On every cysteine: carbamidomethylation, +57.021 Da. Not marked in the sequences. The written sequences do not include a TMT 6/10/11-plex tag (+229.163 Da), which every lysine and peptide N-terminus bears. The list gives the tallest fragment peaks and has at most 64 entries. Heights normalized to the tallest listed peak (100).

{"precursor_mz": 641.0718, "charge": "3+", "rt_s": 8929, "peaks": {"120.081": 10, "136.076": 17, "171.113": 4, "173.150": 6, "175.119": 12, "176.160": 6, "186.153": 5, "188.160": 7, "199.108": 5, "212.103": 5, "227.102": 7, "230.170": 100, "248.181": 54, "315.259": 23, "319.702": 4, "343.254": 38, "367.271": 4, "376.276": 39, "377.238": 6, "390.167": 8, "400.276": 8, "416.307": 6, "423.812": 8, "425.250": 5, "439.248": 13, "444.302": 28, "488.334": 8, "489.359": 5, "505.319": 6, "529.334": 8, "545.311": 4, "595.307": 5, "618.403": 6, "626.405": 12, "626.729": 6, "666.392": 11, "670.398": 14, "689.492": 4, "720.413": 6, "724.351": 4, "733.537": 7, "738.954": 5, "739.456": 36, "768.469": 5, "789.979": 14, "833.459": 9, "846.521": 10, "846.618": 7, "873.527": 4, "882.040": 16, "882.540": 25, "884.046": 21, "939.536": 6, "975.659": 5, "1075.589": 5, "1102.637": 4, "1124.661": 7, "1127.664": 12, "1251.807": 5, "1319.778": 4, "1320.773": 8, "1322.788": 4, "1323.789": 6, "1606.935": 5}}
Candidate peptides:
#1 LTPEYLELKK [0.99]
Calculated monoisotopic mass: 1920.1904 Da
Backbone bonds with an ion: 8 of 9
Neutral mass: 1920.194 Da
Ion assignments:
- y_1, 376.28
- y_2, 733.54
- y_2(2+), 367.27
- y_3, 846.62
- y_3(2+), 423.81
- y_4, 975.66
- y_4(2+), 488.33
- y_6, 1251.81
- y_6(2+), 626.41
- y_8(2+), 739.46
- y_9(2+), 789.98
- b_1, 343.25
- b_2, 444.30
- b_4, 670.40
- b_5, 833.46
- b_7, 1075.59
- a_1, 315.26
- a_2, 416.31
- int(PEY), 390.17
- imm. Y, 136.08
- tag ion, 230.17

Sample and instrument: Organism: Homo sapiens. The sample was digested using trypsin. Peptides were fragmented with HCD and the spectra were recorded on Q Exactive.